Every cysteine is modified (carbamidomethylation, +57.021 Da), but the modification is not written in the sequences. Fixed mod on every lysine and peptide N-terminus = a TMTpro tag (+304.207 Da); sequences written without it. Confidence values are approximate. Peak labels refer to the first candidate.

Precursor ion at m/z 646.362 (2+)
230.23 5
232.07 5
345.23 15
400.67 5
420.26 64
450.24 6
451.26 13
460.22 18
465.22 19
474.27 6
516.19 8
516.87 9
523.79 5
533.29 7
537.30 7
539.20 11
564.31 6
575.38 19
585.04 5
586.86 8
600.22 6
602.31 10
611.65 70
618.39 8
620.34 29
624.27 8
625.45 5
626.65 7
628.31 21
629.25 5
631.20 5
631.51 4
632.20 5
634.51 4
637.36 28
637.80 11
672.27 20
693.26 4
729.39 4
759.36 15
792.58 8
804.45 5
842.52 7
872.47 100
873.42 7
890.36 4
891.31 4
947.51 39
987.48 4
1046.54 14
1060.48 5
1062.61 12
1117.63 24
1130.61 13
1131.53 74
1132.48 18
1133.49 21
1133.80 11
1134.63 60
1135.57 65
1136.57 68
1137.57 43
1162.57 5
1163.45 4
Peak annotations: 345.23 is y3 | 420.26 is b1 | 474.27 is y4 | 533.29 is b2 | 575.38 is y5 | 602.31 is b3-H2O | 620.34 is b3 | 637.36 is precursor-H2O^2+ | 672.27 is y6 | 759.36 is y7 | 872.47 is y8 | 873.42 is y8 iso1 | 947.51 is b6 | 1046.54 is b7 | 1117.63 is b8
Peptide call: DLSPTEVAR (0.99)
Formula: C49[13C]7H95N13[15N]2O19
Calculated monoisotopic mass: 1290.7104 Da
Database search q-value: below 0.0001
Protein match: Thymidylate kinase (tmk, A0A291QD58)
Precursor neutral mass: 1290.709 Da
Residues the ladder does not order: none

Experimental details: Taxonomy: Streptomyces formicae. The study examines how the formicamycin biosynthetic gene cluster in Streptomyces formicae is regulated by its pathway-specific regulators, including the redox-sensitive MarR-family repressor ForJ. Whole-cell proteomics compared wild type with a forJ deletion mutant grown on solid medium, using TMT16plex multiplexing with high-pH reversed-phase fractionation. Sample conditions: material: whole-cell biomass; medium: SFM agar; time: 5 days growth. Peptides were produced with trypsin as the protease. Acquisition: CID on Orbitrap Eclipse. The fragment scans are low resolution (about ±0.5 m/z).